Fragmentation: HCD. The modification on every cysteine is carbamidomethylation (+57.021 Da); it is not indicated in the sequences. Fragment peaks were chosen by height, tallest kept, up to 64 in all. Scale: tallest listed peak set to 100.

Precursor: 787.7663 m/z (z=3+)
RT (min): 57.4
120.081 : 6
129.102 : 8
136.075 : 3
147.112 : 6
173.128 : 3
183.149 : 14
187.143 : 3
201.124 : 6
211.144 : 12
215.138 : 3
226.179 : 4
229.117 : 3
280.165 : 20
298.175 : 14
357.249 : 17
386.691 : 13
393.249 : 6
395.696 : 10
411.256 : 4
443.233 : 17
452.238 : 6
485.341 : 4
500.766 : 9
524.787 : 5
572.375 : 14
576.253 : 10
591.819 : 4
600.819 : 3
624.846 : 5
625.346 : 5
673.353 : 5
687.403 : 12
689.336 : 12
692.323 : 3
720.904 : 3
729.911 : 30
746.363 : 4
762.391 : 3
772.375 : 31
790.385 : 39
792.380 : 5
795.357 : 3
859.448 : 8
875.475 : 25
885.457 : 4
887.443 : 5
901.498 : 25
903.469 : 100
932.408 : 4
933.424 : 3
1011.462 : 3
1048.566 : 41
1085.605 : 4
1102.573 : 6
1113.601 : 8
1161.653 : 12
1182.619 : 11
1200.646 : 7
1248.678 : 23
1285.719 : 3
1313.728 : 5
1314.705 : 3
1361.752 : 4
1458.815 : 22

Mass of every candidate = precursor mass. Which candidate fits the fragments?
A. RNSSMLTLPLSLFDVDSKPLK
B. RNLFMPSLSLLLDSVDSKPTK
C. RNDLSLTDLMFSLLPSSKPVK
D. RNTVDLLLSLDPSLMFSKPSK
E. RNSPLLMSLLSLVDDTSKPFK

Candidate A, RNSSMLTLPLSLFDVDSKPLK.

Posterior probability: 99%
Annotated peaks:
imm(F): 120.081
y_1-H2O: 129.102
y_1: 147.112
internal LS-CO: 173.128
internal LP-CO: 183.149
internal LT-CO: 187.143
internal LS: 201.124
internal LP: 211.144
internal LT: 215.138
internal PLS-H2O: 280.165
internal PLS: 298.175
y_3: 357.249
b_7-H2O++: 386.691
b_7++: 395.696
internal LPLS: 411.256
b_8-H2O++: 443.233
b_8++: 452.238
y_4: 485.341
b_9++: 500.766
y_9++: 524.787
y_5: 572.375
b_5: 576.253
b_11-H2O++: 591.819
b_11++: 600.819
y_11++: 624.846
y_11++ isotope: 625.346
internal PLSLFD: 673.353
y_6: 687.403
b_6: 689.336
y_13-H2O++: 720.904
y_13++: 729.911
a_7: 762.391
b_7-H2O: 772.375
b_7: 790.385
a_8: 875.475
b_8-H2O: 885.457
y_8: 901.498
b_8: 903.469
y_9: 1048.566
a_10: 1085.605
b_10: 1113.601
y_10: 1161.653
b_11-H2O: 1182.619
b_11: 1200.646
y_11: 1248.678
a_12: 1285.719
b_12: 1313.728
y_12: 1361.752
y_13: 1458.815